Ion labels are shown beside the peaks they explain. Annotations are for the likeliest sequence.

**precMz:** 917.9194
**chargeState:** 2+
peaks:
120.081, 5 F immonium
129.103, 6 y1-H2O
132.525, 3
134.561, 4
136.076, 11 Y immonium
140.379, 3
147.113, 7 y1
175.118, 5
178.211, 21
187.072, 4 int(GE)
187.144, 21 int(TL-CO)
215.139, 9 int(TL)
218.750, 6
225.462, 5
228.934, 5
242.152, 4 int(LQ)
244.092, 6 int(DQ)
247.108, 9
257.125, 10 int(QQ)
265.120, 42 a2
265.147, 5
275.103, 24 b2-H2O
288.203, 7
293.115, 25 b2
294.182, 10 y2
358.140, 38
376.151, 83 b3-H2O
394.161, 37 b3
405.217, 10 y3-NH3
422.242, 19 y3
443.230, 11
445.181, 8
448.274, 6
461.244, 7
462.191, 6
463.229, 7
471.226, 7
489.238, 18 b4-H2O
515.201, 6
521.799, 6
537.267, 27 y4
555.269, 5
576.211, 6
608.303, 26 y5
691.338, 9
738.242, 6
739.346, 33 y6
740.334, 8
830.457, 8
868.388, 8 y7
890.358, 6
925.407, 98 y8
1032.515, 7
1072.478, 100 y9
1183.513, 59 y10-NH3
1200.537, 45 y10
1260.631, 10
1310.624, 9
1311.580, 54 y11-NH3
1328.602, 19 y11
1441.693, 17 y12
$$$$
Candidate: EYTLQQFGEMADQFK
Chance of being right: 99%
Modifications: none | Matched intensity: 77% | Cleavages seen: 13 of 14 | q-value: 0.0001 | Precursor neutral mass: 1833.824 Da | Stretches of unproven order: E1-Y2

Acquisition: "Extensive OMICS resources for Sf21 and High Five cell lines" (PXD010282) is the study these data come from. The study's record names Spodoptera frugiperda and Trichoplusia ni. Conditions of this sample: strain: High Five; material: cells; extract: tryptic peptides, high pH reversed-phase prefractionated; method: MaxQuant Andromeda peak list, HCD FTMS. Protein cleavage by trypsin. Where isotope peaks gave a fragment's charge, it was converted to its singly charged m/z.